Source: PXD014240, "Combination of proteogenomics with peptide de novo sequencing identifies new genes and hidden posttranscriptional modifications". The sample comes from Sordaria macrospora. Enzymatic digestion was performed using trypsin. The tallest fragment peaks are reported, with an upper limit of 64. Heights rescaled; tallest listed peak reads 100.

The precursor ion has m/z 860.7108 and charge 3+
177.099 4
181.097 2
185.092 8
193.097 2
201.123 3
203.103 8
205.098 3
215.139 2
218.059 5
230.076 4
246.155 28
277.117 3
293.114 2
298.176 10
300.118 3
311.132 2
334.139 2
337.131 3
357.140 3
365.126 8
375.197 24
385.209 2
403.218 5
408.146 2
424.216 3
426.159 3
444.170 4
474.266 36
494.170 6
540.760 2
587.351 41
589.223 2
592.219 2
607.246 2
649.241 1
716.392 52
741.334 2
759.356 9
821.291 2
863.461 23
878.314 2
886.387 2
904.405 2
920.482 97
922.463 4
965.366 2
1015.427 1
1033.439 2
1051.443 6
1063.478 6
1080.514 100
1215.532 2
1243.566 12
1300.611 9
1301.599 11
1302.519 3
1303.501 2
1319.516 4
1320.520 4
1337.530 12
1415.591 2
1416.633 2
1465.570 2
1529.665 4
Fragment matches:
y(2) 246.16
y(3) 375.20
y(4) 474.27
y(5) 587.35
y(6) 716.39
y(7) 863.46
y(8) 920.48
y(9) 1080.51
y(9)^2+ 540.76
y(10) 1243.57
y(13) 1529.67
b(2) 203.10
b(4) 403.22
b(8) 759.36
y(9)-NH3 1063.48
b(2)-H2O 185.09
b(3)-H2O 298.18
b(4)-H2O 385.21
b(8)-H2O 741.33
b(9)-H2O 904.41
b(10)-H2O 1033.44
b(13)-NH3 1320.52
int. LS 201.12
int. GF 205.10
int. TL 215.14
int. C(+57.02)G 218.06
int. ND 230.08
int. FE 277.12
int. YE 293.11
int. PSD 300.12
int. GFE 334.14
int. GPSD 357.14
int. C(+57.02)GF 365.13
int. C(+57.02)GFE 494.17
int. PSDYE 592.22
Peptide matches:
  TTLSGPSDYENDGYC(+57.02)GFEIVEAR (firm)
Mods: carbamidomethylation on C15
Molecular formula: C110H162N28O42S
Calculated mass: 2579.1122 Da
Precursor error: -0.6 ppm
Backbone bonds with an ion: 13 of 22
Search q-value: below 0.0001